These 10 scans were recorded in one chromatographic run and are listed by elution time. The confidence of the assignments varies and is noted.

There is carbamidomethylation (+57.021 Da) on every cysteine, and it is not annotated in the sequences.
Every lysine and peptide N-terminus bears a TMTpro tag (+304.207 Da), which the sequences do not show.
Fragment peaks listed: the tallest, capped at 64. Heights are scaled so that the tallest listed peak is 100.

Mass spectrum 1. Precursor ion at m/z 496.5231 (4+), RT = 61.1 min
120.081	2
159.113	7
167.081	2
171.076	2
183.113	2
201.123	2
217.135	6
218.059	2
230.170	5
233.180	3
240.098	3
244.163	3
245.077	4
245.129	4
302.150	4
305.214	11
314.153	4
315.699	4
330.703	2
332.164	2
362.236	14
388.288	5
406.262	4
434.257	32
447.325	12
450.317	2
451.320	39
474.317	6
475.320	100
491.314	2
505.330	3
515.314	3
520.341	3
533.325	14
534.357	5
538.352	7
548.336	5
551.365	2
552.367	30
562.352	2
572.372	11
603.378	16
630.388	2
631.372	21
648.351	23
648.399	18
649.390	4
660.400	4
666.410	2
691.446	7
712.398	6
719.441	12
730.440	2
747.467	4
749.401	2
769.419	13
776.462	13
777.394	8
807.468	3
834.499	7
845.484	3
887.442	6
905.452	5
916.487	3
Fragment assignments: no ion series assigned
Plausible peptides: not identified

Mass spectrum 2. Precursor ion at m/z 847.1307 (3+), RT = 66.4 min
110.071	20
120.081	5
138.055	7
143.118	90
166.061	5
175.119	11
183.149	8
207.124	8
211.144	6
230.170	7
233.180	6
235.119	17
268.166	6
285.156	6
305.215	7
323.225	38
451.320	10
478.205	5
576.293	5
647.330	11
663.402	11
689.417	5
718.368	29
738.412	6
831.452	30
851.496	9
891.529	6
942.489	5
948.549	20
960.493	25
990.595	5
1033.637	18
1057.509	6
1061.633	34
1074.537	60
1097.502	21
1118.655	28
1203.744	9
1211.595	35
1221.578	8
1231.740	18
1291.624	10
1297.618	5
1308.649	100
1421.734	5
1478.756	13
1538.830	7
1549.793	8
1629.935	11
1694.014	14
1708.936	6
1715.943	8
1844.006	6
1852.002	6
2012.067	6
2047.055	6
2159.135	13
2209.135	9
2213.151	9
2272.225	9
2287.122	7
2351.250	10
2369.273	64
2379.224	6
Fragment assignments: no ion series assigned
Plausible peptides: no confident match

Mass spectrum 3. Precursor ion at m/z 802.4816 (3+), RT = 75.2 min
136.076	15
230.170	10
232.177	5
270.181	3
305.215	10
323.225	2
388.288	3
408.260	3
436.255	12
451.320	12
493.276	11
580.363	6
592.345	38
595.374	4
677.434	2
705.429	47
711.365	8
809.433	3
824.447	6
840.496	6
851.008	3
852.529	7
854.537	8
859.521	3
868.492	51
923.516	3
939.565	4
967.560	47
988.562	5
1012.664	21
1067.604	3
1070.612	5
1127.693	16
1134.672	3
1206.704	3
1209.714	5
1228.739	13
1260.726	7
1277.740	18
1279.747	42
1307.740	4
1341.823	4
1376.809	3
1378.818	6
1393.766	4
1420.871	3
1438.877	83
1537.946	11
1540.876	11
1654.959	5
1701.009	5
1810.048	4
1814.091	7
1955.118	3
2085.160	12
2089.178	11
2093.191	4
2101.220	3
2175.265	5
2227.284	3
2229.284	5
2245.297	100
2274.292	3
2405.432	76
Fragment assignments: 136.076 Imm-Y, 270.181 internal GVI, 305.215 whole tag, 408.260 a1, 436.255 b1, 451.320 y1, 493.276 b2, 580.363 y2, 592.345 b3, 677.434 a4, 705.429 b4, 840.496 a5, 851.008 y9++, 859.521 internal PLTDK, 868.492 b5, 939.565 a6, 967.560 b6, 988.562 internal PLTDKE, 1012.664 y3, 1127.693 y4, 1228.739 y5, 1260.726 b9-H2O, 1341.823 y6, 1393.766 b10, 1420.871 y7-H2O, 1438.877 y7, 1537.946 y8, 1701.009 y9, 1814.091 y10, 1955.118 b12, 2405.432 precursor
Plausible peptides:
1. MGVIYVPLTDKEK (prob. 99%)
Elemental formula: C92[13C]21H188N18[15N]6O29S | Calculated monoisotopic mass: 2404.4221 Da | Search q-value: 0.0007 | Source protein: Protein-L-isoaspartate(D-aspartate) O-methyltransferase (Pcmt1, P22062) | Taxon: Rattus norvegicus

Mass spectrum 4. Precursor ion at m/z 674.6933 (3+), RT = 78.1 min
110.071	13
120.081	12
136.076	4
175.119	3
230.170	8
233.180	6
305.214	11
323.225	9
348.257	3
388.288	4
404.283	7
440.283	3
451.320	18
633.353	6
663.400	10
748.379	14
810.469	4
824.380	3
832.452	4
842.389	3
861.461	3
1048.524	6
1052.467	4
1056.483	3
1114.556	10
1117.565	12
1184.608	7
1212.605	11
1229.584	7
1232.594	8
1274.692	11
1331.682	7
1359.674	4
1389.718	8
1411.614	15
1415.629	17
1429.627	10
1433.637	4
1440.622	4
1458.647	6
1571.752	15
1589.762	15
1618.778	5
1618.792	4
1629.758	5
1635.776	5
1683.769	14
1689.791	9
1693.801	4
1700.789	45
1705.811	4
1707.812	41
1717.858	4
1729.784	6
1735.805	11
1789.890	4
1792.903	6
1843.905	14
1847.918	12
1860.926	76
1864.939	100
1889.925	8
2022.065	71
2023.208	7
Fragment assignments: 120.081 Imm-F, 305.214 whole tag, 404.283 b1, 451.320 y1, 633.353 b3, 663.400 y3, 748.379 b4, 810.469 y4, 861.461 b5, 1048.524 y6, 1184.608 a8, 1212.605 b8, 1274.692 y8, 1331.682 a9, 1359.674 b9, 1389.718 y9, 1571.752 b11, 1618.792 y11, 2022.065 precursor
Plausible peptides:
1. VNDDLISEFPDK with a sodium ion in place of a proton (+21.982 Da); the site is not settled (prob. 90%)

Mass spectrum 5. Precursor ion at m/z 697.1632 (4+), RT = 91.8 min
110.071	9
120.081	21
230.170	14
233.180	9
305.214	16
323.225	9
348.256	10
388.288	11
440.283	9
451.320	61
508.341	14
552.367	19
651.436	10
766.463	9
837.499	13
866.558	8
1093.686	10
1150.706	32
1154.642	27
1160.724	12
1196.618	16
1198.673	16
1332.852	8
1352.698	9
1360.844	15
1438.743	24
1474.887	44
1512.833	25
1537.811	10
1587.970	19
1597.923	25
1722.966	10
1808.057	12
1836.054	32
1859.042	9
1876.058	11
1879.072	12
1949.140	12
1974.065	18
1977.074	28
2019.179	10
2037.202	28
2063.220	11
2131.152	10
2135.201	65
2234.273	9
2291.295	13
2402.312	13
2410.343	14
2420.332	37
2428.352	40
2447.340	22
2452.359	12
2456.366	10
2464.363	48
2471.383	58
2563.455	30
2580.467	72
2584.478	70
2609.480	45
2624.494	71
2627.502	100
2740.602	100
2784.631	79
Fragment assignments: no ion series assigned
Plausible peptides: unidentified

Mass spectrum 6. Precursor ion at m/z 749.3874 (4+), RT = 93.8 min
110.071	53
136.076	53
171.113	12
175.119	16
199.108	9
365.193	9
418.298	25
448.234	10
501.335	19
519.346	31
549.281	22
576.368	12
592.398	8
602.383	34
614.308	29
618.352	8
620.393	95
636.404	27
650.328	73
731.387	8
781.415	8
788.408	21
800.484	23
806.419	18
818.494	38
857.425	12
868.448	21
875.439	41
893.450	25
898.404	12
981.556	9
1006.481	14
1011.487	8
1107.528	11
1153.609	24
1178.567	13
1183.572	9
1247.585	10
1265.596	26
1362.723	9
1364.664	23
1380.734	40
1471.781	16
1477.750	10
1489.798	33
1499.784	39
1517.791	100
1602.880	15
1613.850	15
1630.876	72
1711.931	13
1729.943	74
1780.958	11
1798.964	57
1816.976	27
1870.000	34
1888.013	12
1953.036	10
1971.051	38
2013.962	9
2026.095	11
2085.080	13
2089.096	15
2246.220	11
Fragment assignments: 110.071 Imm-H, 136.076 Imm-Y, 171.113 internal TP-CO, 175.119 y1, 199.108 internal TP, 365.193 internal LNH, 418.298 b1, 448.234 y3, 501.335 b2-H2O, 519.346 b2, 549.281 y4, 592.398 a3, 602.383 b3-H2O, 620.393 b3, 650.328 y5, 731.387 y6-H2O, 788.408 y7-H2O, 800.484 b5-H2O, 806.419 y7, 818.494 b5, 857.425 y8-H2O, 875.439 y8, 981.556 b6, 1006.481 y9, 1107.528 y10, 1153.609 b8, 1178.567 y11, 1247.585 y12-H2O, 1265.596 y12, 1362.723 b10-H2O, 1364.664 y13, 1380.734 b10, 1477.750 y14, 1489.798 a11, 1499.784 b11-H2O, 1517.791 b11, 1602.880 a12, 1613.850 b12-NH3, 1630.876 b12, 1711.931 b13-H2O, 1729.943 b13, 1798.964 b14-H2O, 1816.976 b14, 1870.000 b15-H2O, 1888.013 b15, 1971.051 b16-H2O
Plausible peptides:
1. LTTPTYGDLNHLVSATMS[-18.0106]GVTTCLR (prob. 65%)
2. LTTPTYGDLNHLVSATMSGVT[-18.0106]TCLR (prob. 15%)
The fragments leave the site open.

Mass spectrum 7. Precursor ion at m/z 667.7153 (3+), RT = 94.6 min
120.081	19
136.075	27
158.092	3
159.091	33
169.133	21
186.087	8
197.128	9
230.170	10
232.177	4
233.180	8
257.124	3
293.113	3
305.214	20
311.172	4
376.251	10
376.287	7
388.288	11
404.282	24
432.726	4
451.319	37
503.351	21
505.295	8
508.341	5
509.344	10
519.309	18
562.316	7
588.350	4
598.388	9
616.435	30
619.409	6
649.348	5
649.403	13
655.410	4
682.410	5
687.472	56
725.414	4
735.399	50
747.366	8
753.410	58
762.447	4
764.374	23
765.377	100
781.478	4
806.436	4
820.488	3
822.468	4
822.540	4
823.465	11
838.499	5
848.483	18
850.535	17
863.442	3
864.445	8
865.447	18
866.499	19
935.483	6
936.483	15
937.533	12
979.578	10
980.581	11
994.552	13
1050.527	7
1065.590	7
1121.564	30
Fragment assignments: 120.081 Imm-F, 305.214 whole tag, 376.287 a1, 404.282 b1, 451.319 y1, 519.309 b2, 598.388 y2, 655.410 y3, 725.414 a4, 735.399 b4-H2O, 753.410 b4, 806.436 y5-NH3, 823.465 y5, 838.499 a5, 848.483 b5-H2O, 866.499 b5, 937.533 b6, 994.552 b7, 1065.590 b8
Plausible peptides:
1. VDFSLAGALN[-17.0265]AGFK (prob. 75%)

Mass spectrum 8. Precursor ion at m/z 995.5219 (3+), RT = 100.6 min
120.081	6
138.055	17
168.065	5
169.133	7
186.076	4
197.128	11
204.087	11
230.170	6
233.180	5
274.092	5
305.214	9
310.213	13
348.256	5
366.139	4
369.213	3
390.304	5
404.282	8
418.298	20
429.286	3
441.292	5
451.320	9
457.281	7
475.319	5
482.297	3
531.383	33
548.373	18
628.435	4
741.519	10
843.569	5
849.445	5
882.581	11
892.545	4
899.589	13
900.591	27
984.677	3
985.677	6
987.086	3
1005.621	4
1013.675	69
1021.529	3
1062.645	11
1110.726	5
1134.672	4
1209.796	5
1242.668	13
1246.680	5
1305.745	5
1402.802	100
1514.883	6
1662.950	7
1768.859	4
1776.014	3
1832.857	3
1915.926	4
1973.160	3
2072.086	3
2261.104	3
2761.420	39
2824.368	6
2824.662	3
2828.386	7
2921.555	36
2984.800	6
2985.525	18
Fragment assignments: no ion series assigned
Plausible peptides: no peptide assigned

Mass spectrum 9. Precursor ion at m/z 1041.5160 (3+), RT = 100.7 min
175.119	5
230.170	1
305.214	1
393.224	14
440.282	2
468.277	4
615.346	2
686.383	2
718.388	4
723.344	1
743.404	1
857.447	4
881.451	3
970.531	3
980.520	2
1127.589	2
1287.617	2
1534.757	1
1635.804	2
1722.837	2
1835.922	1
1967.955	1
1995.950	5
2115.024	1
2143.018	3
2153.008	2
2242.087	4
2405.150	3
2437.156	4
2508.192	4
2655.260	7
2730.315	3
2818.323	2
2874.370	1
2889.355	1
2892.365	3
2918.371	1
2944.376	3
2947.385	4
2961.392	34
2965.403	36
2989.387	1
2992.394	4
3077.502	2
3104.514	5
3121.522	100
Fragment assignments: no ion series assigned
Plausible peptides: unidentified

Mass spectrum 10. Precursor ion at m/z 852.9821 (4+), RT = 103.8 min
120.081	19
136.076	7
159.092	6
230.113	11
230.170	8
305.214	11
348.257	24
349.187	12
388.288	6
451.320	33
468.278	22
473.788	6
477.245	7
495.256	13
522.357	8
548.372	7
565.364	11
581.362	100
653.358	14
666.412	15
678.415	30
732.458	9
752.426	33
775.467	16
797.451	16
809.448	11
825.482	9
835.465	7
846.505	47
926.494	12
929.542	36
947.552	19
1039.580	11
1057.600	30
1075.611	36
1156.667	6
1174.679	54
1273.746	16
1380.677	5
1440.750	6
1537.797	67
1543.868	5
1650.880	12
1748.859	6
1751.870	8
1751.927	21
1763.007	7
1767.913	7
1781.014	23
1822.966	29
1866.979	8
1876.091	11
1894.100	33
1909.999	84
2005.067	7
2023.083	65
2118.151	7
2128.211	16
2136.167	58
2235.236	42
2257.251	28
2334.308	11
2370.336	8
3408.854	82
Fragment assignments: 136.076 Imm-Y, 230.113 internal TQ, 305.214 whole tag, 451.320 y1, 468.278 b1, 495.256 internal PPATQ, 565.364 y2, 581.362 b2, 666.412 y3, 678.415 b3, 775.467 b4, 797.451 y4, 846.505 b5, 926.494 y5, 929.542 b6-H2O, 947.552 b6, 1039.580 y6, 1057.600 b7-H2O, 1075.611 b7, 1156.667 b8-H2O, 1174.679 b8, 1273.746 b9, 1440.750 y9, 1537.797 y10, 1650.880 y11, 1751.927 y12, 1822.966 y13, 1909.999 y14, 2005.067 y15-H2O, 2023.083 y15, 2118.151 y16-H2O, 2136.167 y16, 2235.236 y17, 2257.251 b18, 2334.308 y18, 2370.336 b19
Plausible peptides:
1. YLPPATQVVLISATLPHEILEMTNK with a sodium ion in place of a proton (+21.982 Da); the site is not settled (prob. 90%)
Source protein: Eukaryotic initiation factor 4A-III (Eif4a3, Q3B8Q2) | Taxon: Rattus norvegicus

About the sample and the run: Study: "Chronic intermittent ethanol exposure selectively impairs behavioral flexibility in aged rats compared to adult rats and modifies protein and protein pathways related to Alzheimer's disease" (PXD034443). Sample origin: Rattus norvegicus. Conditions of this sample: material: hippocampus; time: aged (70 weeks old at start); tmt mix: ethanol gavage and water gavage rats; fraction: 18. Digest: trypsin. Note that the instrument was Q Exactive HF.